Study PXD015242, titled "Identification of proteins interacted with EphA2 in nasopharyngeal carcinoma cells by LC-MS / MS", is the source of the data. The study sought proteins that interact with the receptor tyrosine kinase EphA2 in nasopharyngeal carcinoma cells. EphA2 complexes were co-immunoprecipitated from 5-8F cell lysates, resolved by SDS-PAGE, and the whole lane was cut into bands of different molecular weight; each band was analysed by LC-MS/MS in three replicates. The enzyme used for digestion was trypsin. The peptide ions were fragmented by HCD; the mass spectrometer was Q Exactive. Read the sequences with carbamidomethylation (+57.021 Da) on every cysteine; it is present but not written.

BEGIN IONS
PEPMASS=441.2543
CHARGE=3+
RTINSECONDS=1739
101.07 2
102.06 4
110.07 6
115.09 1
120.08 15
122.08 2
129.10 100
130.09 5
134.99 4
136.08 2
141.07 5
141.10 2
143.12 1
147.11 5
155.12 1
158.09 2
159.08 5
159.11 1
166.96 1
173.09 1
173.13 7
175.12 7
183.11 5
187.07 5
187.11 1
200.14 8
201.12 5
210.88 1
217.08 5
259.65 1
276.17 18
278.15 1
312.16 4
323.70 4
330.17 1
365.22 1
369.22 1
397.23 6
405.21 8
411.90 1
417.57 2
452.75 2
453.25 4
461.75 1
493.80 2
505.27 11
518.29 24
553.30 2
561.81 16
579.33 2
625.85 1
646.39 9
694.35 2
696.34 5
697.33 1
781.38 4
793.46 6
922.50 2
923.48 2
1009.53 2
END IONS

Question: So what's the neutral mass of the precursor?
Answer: Neutral mass: 1320.741 Da; formula: (m/z − 1.00728) × 3.

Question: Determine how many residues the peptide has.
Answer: It contains 11 residues.

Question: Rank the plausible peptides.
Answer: AKLSEFKLETR, 0.99

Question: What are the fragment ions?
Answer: 175.12 y1 | 276.17 y2 | 405.21 y3 | 518.29 y4 | 259.65 y4(2+) | 646.39 y5 | 323.70 y5(2+) | 793.46 y6 | 397.23 y6(2+) | 922.50 y7 | 461.75 y7(2+) | 1009.53 y8 | 505.27 y8(2+) | 561.81 y9(2+) | 417.57 y10(3+) | 200.14 b2 | 158.09 y1-NH3 | 452.75 y7-H2O(2+) | 553.30 y9-NH3(2+) | 183.11 b2-NH3 | 173.13 int LS-CO | 201.12 int LS | 217.08 int SE | 312.16 int LSE-H2O | 330.17 int LSE | 102.06 immonium E | 120.08 immonium F